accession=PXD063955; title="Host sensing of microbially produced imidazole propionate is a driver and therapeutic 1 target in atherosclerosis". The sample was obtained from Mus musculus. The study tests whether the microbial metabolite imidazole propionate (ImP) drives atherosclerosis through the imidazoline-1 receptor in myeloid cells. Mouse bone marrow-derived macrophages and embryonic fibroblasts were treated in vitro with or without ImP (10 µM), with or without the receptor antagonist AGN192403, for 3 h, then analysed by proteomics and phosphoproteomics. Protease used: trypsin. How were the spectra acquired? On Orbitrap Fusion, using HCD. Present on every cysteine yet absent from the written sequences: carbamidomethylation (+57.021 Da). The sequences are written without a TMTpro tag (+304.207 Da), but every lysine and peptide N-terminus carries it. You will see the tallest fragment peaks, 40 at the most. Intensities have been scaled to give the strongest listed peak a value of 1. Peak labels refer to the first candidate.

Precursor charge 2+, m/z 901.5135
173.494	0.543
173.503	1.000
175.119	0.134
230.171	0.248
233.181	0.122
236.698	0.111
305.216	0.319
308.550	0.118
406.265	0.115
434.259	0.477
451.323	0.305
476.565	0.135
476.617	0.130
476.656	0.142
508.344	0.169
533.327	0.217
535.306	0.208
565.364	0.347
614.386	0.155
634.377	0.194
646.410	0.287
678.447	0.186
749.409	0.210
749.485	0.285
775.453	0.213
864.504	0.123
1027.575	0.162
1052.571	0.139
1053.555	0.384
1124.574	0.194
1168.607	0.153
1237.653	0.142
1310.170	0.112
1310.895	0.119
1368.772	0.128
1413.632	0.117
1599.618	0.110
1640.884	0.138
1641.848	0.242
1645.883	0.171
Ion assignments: y1 +K = 451.323, y2 +G = 508.344, y3 +G = 565.364, y4 +L = 678.447, y5 +A = 749.485, y6 +N[Deamidated] = 864.504, y7 +Y = 1027.575, y10 +VLE = 1368.772, b1 +E = 434.259, b2 +V = 533.327, b3 +L = 646.410, b4 +E = 775.453, b6 +YN[Deamidated] = 1053.555, b7 +A = 1124.574, b8 +L = 1237.653, a1 = 406.265, intact tag = 305.216
Suggested sequence: EVLEYN[Deamidated]ALGGK
Probability correct: 0.99
Modified residues: deamidation on N6; Elemental formula: C69[13C]14H134N14[15N]4O25; Precursor error: +0.3 ppm; Share of listed intensity explained: 46%; Cleavages seen: 10 of 10; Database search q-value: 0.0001; From protein: Farnesyl pyrophosphate synthase (Fdps, Q920E5); Position in protein: 47-57; Order not fixed by the main ion series: none